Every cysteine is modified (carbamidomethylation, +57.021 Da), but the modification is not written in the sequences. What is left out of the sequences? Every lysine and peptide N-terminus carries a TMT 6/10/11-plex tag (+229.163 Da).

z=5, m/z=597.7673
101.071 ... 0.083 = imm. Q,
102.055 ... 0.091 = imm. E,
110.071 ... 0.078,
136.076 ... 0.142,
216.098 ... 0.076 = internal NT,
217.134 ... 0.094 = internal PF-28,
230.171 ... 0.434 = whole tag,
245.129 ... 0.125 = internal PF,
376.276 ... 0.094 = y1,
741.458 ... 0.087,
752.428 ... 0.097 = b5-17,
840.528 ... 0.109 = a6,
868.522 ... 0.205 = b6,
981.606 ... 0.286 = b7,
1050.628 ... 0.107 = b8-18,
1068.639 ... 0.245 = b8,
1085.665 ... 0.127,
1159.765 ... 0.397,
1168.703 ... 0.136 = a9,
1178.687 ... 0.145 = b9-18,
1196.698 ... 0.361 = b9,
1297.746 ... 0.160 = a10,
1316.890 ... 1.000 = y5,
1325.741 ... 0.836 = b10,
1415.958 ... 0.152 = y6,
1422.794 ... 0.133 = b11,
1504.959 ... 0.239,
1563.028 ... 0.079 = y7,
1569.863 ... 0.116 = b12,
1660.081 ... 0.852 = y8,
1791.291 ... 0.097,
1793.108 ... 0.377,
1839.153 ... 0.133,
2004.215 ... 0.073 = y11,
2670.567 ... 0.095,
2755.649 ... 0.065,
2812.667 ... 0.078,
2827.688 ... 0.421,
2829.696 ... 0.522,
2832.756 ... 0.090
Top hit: ARPNTVISQEPFVPKKEK
Match confidence: firm
Mods: only the fixed ones
Molecular formula: C125[13C]16H234N30[15N]4O35
Theoretical neutral mass: 2983.7994 Da
Precursor mass error: +0.2 ppm
Backbone bonds with an ion: 9 of 17
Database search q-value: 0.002
Protein match: Targeting protein for Xklp2 (TPX2, Q9ULW0)
Protein positions: 627-644
Precursor neutral mass: 2983.800 Da
Order not fixed by the main ion series: A1-V6, P14-E17

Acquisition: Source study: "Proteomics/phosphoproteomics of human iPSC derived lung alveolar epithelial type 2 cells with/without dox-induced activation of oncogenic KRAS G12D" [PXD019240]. The sample is from Homo sapiens. Sample conditions: strain: iPSC line with NKX2-1 GFP and SFTPC tdTomato reporters; material: iPSC-derived alveolar epithelial type 2 cells; genotype: doxycycline-inducible KRAS G12D in AAVS1; extract: whole proteome; tmt mix: doxycycline vs vehicle. Proteolytic enzyme: trypsin. The spectra were recorded on Q Exactive HF-X. Fragments with a clear isotope pattern were recalculated as singly charged ions.